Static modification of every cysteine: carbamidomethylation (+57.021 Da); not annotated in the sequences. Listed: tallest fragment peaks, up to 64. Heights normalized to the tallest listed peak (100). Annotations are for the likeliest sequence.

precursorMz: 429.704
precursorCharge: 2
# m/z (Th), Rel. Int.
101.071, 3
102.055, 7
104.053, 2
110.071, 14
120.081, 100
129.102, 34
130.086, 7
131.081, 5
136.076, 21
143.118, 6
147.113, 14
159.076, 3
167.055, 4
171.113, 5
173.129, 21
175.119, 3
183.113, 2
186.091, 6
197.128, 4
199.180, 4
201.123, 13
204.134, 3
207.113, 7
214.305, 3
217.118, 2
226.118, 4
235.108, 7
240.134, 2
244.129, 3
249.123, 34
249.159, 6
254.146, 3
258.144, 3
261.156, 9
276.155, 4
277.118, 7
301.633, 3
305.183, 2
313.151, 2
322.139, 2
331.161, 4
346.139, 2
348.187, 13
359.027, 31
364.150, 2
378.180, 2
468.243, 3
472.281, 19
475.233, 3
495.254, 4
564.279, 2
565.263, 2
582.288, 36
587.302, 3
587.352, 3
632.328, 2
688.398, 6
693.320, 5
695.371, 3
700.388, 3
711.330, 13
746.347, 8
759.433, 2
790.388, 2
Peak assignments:
147.113 → y1
261.156 → y2
348.187 → y3
495.254 → y4
582.288 → y5
711.330 → y6
277.118 → b2
364.150 → b3
129.102 → y1-H2O
130.086 → y1-NH3
244.129 → y2-NH3
331.161 → y3-NH3
564.279 → y5-H2O
565.263 → y5-NH3
693.320 → y6-H2O
346.139 → b3-H2O
249.123 → a2
207.113 → internal-SF-CO
235.108 → internal-SF
322.139 → internal-SFS
102.055 → immonium E
120.081 → immonium F
Possible sequences: {"FESFSNK": "99%"}
Mods: none
Matched intensity: 57%
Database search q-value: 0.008
Residues whose order the peaks leave open: none

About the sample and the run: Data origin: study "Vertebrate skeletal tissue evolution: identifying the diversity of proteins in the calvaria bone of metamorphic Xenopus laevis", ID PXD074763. The sample was obtained from Xenopus laevis. Stage NF60 calvaria cleaned with collagenase/trypsin and dried, chondroitinase-treated, then extracted sequentially with 4 M guanidine (E1) and 0.5 M EDTA (E2). SP3 cleanup and trypsin digestion, reversed-phase nanoLC on UltiMate 3000 with Q Exactive HF-X, HCD. Experimental condition: material: calvaria bone (frontoparietal); time: stage NF60 (metamorphic tadpole). Cleaved with trypsin. Instrument used: Q Exactive HF-X. Fragments with a clear isotope pattern were recalculated as singly charged ions.